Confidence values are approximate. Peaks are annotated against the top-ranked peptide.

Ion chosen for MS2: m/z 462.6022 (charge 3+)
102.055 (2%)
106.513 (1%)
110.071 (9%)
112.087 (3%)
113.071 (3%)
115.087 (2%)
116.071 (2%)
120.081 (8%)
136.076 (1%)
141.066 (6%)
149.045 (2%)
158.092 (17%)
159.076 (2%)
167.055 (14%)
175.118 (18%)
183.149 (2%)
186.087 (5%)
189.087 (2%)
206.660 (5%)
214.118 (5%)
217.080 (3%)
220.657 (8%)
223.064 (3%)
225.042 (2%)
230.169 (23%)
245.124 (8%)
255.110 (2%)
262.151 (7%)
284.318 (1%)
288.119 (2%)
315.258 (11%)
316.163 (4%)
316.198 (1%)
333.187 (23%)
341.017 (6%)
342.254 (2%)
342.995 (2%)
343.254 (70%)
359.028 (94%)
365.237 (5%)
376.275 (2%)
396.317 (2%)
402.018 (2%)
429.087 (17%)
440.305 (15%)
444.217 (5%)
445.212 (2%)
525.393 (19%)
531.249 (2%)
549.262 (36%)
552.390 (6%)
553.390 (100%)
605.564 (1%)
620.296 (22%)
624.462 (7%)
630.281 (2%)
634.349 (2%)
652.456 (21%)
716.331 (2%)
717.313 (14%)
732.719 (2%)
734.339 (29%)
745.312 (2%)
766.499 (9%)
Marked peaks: 175.118 = y1, 262.151 = y2, 333.187 = y3, 549.262 = y5, 620.296 = y6, 734.339 = y7, 343.254 = b1, 440.305 = b2, 553.390 = b3, 652.456 = b4, 766.499 = b5, 158.092 = y1-NH3, 245.124 = y2-NH3, 316.163 = y3-NH3, 444.217 = y4-H2O, 531.249 = y5-H2O, 716.331 = y7-H2O, 717.313 = y7-NH3, 315.258 = a1, 525.393 = a3, 624.462 = a4, 141.066 = internal-AS-H2O, 159.076 = internal-AS, 186.087 = internal-NA, 189.087 = internal-SE-CO, 214.118 = internal-VN, 217.080 = internal-SE, 288.119 = internal-ASE, 102.055 = imm. E, 112.087 = imm. R-NH3, 230.169 = cleaved tag
Candidate sequences: {"(tmt)-LPLVNASEASR": "99%"}
Calculated monoisotopic mass: 1384.7877 Da; Share of listed intensity explained: 70%; Neutral mass: 1384.785 Da

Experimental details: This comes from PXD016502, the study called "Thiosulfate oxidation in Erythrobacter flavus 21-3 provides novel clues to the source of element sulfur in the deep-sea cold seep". Source species: Qipengyuania flava. The sample: strain: 21-3; genome: CP032228; material: cells; genotype: wild type; medium: 2216E marine broth in artificial seawater. Protease for the digest: trypsin. MS/MS on Q Exactive Plus, fragmentation by HCD.